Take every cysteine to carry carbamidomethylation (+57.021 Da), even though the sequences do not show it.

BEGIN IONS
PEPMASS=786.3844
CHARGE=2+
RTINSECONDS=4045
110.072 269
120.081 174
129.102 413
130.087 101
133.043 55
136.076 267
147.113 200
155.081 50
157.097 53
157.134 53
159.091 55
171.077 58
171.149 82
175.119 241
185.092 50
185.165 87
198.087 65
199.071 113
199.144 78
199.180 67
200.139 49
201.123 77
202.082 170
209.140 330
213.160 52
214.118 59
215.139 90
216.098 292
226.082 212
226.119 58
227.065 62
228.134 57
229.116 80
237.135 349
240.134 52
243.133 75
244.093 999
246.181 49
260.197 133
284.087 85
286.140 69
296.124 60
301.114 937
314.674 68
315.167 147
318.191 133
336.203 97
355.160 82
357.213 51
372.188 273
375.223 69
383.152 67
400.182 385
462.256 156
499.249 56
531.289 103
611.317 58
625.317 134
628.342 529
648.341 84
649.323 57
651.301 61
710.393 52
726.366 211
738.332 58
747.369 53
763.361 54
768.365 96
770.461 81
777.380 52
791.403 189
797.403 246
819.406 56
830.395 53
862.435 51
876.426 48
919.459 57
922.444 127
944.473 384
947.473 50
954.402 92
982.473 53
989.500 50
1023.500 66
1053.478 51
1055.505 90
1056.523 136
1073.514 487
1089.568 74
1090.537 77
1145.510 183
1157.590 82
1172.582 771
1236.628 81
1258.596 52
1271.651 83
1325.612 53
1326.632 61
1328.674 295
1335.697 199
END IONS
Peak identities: 147.113 -> y1+ +K, 260.197 -> y2+ +L, 375.223 -> y3+ +D, 462.256 -> y4+ +S, 625.317 -> y5+ +Y, 726.366 -> y6+ +T, 797.403 -> y7+ +A, 944.473 -> y8+ +F, 1073.514 -> y9+ +E, 1172.582 -> y10+ +V, 1271.651 -> y11+ +V, 1328.674 -> y12+ +G, 244.093 -> b2+ +NE, 301.114 -> b3+ +G, 400.182 -> b4+ +V, 499.249 -> b5+ +V, 129.102 -> y1-H2O+, 130.087 -> y1-NH3+, 357.213 -> y3-H2O+, 1055.505 -> y9-H2O+, 226.082 -> b2-H2O+, 227.065 -> b2-NH3+, 284.087 -> b3-NH3+, 383.152 -> b4-NH3+, 216.098 -> a2+, 372.188 -> a4+, 777.380 -> prec-H2O++, 157.097 -> int. GV, 171.149 -> int. VV-CO, 199.144 -> int. VV, 201.123 -> int. VE-CO, 229.116 -> int. VE, 286.140 -> int. EGV, 120.081 -> Imm-F, 136.076 -> Imm-Y
Plausible peptides:
* NEGVVEFATYSDLK, probability 0.99
PTMs: none
Calculated mass: 1570.7515 Da
Explained intensity: 56%
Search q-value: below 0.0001
Observed mass: 1570.754 Da

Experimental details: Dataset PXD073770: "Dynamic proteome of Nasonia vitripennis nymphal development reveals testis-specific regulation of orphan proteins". The sample derives from Nasonia vitripennis. Digestion enzyme: trypsin. The instrument used was Q Exactive HF.